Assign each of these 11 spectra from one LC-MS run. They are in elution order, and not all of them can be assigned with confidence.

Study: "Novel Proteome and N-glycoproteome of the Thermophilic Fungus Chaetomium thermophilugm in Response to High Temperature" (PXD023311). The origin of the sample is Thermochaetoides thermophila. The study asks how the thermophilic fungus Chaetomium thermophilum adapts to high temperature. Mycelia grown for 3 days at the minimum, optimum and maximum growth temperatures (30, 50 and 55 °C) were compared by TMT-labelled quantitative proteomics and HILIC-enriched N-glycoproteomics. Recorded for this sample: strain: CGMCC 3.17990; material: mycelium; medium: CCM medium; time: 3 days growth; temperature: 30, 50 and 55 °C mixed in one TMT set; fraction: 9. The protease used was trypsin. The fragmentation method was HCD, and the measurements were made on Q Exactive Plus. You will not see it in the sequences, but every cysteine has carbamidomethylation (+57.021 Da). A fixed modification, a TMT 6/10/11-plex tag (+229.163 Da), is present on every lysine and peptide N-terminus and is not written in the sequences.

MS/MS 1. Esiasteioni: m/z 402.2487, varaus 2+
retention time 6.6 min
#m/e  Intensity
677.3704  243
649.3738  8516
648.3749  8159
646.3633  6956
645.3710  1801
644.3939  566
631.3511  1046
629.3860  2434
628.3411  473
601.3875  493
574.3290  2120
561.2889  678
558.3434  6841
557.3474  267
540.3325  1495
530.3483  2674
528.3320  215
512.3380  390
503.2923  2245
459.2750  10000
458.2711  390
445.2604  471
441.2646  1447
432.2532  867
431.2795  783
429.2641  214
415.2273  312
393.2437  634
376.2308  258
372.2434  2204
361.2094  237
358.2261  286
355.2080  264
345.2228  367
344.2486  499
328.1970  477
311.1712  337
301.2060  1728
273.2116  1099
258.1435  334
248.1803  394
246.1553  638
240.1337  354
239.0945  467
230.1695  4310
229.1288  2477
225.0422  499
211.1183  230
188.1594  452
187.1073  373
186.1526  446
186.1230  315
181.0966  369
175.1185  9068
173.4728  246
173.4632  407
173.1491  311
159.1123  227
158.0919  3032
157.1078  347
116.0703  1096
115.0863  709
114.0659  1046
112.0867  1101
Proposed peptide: unidentified

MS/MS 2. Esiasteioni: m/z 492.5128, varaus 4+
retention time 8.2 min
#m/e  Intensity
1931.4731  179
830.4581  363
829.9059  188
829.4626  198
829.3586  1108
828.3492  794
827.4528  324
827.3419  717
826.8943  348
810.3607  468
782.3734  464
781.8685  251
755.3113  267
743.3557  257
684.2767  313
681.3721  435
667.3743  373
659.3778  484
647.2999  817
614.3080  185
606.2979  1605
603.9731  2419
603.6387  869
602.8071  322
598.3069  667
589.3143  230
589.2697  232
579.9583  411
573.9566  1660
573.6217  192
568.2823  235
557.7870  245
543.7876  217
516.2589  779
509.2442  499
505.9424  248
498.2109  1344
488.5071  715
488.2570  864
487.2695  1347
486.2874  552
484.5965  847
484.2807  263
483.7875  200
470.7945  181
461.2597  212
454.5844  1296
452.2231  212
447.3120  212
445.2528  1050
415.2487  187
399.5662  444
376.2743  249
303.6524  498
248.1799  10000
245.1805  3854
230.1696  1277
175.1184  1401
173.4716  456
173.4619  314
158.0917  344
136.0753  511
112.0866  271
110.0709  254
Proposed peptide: no peptide assigned

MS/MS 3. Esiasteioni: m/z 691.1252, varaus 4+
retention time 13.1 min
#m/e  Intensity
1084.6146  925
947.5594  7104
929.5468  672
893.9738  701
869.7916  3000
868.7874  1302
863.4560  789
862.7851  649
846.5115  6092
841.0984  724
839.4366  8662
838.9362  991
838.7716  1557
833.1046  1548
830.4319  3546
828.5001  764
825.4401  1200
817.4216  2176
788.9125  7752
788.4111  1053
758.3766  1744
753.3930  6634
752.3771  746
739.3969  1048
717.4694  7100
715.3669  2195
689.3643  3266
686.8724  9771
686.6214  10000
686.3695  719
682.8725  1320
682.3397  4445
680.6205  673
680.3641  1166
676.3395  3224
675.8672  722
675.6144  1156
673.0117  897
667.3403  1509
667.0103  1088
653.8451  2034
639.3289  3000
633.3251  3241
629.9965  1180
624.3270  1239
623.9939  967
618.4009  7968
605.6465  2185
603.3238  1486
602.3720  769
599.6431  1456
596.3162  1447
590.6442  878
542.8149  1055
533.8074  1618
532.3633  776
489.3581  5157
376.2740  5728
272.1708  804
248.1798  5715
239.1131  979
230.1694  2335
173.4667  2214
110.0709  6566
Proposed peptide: unknown

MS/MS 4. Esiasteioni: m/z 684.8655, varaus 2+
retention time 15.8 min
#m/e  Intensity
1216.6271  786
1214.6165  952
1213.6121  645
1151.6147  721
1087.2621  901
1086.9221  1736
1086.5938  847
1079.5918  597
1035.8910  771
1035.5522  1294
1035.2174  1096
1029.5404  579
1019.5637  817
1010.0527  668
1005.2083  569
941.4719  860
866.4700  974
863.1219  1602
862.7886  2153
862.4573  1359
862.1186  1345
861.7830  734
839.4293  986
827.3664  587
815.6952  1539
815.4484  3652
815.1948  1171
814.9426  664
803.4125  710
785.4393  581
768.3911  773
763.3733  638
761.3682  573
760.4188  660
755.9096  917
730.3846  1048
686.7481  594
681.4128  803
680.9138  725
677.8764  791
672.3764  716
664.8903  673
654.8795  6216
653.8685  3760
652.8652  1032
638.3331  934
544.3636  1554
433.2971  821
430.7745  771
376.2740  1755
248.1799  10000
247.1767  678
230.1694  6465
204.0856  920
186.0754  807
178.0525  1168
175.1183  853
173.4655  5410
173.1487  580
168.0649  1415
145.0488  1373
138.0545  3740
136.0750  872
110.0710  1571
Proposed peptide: unidentified

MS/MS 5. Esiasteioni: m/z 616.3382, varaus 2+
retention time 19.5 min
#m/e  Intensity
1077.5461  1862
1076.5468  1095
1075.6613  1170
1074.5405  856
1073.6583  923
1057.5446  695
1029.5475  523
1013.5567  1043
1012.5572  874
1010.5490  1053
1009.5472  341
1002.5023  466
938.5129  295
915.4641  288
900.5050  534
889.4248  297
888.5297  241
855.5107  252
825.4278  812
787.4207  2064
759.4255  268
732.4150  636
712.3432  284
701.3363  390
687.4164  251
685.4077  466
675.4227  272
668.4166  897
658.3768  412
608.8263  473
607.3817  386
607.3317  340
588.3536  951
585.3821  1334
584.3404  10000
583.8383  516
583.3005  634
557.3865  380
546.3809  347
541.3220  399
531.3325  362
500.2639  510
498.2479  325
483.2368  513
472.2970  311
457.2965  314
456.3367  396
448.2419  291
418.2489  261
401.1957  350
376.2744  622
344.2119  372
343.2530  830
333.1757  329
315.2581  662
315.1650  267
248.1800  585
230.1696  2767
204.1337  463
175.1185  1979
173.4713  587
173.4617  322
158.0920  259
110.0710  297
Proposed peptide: STLGPWADR
Conf.: 0.65
Alternative assignments: ILEM[+15.9949]PPMR [0.15]
Annotation (first sequence):
ion	m/z
y1-NH3	158.0920
y1	175.1185
whole tag	230.1696
b2	418.2489
b3	531.3325
b4	588.3536
precursor-H2O^2	607.3317
b5	685.4077
y6	701.3363
y8	915.4641
a8	1029.5475
b8	1057.5446

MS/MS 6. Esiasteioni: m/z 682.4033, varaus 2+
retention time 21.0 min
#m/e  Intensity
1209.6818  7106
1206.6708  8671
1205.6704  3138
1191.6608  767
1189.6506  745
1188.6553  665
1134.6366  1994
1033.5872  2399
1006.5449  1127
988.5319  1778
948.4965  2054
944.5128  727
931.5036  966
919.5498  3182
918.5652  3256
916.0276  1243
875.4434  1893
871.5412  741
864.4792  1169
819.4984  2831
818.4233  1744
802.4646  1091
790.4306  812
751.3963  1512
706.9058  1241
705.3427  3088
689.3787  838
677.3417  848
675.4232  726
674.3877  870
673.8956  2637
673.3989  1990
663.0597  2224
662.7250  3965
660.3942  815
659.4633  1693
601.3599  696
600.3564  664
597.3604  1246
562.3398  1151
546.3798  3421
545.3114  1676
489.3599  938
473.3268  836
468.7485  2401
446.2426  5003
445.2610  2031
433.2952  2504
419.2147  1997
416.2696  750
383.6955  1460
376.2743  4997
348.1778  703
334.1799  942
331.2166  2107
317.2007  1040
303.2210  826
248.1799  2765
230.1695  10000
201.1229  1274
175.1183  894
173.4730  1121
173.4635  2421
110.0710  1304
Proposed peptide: TDVCIGLK
Conf.: 0.98
Annotation:
ion	m/z
whole tag	230.1695
a1	303.2210
b1	331.2166
y1	376.2743
b2	446.2426
y2	489.3599
b3	545.3114
y3	546.3798
y4	659.4633
precursor-H2O^2	673.3989
precursor-NH3^2	673.8956
b4	705.3427
a5	790.4306
y5-NH3	802.4646
b5	818.4233
y5	819.4984
b6	875.4434
y6	918.5652
b7	988.5319
y7	1033.5872

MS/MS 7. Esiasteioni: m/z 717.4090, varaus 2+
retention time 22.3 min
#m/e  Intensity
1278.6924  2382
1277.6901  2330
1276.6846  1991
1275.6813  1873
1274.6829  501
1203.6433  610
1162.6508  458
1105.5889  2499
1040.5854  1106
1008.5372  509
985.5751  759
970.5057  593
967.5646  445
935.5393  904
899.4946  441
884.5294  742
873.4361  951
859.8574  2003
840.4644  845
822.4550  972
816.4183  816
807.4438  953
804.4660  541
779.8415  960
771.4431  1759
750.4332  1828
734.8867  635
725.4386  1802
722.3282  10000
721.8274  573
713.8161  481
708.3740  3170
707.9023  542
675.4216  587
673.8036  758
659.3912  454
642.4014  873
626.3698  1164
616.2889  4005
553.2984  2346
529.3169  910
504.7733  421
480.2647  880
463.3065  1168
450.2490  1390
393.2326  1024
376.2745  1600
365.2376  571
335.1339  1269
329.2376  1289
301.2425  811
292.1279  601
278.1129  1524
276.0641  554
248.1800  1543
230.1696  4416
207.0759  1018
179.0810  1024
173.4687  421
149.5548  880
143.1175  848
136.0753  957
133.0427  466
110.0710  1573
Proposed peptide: YSLDVYSK at M+1
Conf.: 0.90
Annotation:
ion	m/z
immonium Y	136.0753
whole tag	230.1696
a1	365.2376
y1	376.2745
b1	393.2326
y2	463.3065
b2	480.2647
y3	626.3698
precursor-H2O^2	707.9023
b4	708.3740
y4	725.4386
b5	807.4438
y5-H2O	822.4550
y5	840.4644
y6-H2O	935.5393
b6	970.5057
y7	1040.5854

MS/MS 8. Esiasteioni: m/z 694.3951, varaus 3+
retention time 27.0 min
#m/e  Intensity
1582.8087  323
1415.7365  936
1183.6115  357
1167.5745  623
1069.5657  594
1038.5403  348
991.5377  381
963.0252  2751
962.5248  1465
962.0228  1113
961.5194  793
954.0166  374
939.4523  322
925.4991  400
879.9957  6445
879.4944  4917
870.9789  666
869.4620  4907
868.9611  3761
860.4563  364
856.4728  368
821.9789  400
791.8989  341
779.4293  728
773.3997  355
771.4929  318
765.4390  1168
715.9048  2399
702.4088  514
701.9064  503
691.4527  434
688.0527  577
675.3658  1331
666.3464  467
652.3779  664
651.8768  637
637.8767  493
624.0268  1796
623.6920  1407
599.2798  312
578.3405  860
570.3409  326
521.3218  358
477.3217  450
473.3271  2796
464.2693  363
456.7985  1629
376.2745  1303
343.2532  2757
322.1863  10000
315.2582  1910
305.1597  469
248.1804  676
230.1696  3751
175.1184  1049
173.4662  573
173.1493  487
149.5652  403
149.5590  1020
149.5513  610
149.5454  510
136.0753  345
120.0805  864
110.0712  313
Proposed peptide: no peptide assigned

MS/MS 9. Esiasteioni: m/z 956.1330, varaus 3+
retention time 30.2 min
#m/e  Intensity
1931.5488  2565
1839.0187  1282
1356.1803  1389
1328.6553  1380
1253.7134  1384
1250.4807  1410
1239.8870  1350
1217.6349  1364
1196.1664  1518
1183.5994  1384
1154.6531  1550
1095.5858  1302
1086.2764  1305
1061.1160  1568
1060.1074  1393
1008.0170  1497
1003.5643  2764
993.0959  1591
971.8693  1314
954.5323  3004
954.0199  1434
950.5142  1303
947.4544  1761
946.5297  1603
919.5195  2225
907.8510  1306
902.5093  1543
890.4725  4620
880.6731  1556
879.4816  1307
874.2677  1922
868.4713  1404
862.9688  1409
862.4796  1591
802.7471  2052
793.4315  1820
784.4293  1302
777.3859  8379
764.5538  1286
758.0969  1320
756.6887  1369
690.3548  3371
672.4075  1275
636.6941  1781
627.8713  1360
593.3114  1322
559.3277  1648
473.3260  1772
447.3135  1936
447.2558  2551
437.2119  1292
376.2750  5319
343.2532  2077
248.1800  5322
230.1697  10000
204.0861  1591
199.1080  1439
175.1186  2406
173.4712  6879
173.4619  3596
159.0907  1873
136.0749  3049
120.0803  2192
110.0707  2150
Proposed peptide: unknown

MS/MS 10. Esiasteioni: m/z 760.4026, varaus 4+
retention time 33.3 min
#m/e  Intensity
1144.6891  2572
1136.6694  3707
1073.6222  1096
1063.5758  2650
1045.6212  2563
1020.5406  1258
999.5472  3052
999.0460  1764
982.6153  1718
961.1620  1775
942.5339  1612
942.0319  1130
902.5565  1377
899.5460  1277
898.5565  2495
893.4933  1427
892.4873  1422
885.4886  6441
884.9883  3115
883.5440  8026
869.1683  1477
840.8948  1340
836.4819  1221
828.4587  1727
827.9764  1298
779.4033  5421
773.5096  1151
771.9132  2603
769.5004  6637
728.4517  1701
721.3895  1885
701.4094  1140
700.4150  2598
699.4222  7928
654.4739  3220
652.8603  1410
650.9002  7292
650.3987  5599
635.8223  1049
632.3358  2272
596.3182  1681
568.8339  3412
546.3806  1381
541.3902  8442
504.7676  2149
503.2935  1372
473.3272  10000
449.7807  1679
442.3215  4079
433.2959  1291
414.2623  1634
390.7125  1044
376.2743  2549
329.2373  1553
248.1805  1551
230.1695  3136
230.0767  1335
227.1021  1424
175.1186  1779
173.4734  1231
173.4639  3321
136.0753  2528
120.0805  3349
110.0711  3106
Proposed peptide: unassigned

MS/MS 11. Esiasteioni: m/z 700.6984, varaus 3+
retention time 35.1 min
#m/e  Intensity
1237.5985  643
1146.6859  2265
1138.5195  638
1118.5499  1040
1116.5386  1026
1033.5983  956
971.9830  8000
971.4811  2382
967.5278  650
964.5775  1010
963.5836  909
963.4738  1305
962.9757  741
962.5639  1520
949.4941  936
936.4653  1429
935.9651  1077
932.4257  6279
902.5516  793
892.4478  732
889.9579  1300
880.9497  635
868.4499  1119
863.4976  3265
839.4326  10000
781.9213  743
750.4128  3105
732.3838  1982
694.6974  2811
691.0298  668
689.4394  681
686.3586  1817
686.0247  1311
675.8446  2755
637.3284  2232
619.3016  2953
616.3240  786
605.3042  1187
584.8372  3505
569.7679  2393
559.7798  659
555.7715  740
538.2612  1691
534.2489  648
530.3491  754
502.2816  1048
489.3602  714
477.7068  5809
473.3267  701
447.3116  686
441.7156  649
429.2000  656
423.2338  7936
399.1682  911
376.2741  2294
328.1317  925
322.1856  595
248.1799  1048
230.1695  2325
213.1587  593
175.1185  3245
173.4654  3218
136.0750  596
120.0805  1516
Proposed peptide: unidentified